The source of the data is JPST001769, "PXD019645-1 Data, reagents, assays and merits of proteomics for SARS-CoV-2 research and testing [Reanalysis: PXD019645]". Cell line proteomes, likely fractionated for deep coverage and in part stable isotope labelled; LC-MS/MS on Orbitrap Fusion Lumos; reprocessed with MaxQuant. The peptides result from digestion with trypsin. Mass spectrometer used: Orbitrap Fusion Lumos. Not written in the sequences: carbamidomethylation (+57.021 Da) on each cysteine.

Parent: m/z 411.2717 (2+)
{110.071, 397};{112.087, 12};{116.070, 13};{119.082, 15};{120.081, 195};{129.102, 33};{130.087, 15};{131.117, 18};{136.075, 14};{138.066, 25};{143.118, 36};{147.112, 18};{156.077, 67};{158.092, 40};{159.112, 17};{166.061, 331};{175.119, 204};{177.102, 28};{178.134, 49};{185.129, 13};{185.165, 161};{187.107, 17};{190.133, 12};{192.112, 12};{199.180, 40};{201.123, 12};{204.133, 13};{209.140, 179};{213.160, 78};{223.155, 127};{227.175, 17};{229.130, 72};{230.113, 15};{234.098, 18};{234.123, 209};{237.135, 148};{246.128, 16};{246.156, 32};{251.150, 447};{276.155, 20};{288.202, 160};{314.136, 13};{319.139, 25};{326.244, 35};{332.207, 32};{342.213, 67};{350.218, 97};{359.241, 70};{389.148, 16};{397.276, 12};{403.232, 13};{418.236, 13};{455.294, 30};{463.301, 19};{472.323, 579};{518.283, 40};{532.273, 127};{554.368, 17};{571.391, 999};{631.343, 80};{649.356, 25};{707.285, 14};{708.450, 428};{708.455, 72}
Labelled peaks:
- y1, 175.119
- y2, 246.156
- y3, 359.241
- y4, 472.323
- y5, 571.391
- y6, 708.450
- b2, 251.150
- b3, 350.218
- b4, 463.301
- y1-17, 158.092
- y2-17, 229.130
- y3-17, 342.213
- y4-17, 455.294
- y5-17, 554.368
- b3-18, 332.207
- a2, 223.155
- int LA, 185.129
- int VI-28, 185.165
- int IL-28, 199.180
- int HV-28, 209.140
- int VI, 213.160
- int IL, 227.175
- int HV, 237.135
- int VIL, 326.244
- Imm-H, 110.071
- Imm-R-17, 112.087
Putative IDs:
1. IHVILAR [secure]
Chemical formula: C38H68N12O8
Theoretical neutral mass: 820.5283 Da
Share of listed intensity explained: 70%
Cleavages seen: 6 of 6
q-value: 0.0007
Neutral mass: 820.529 Da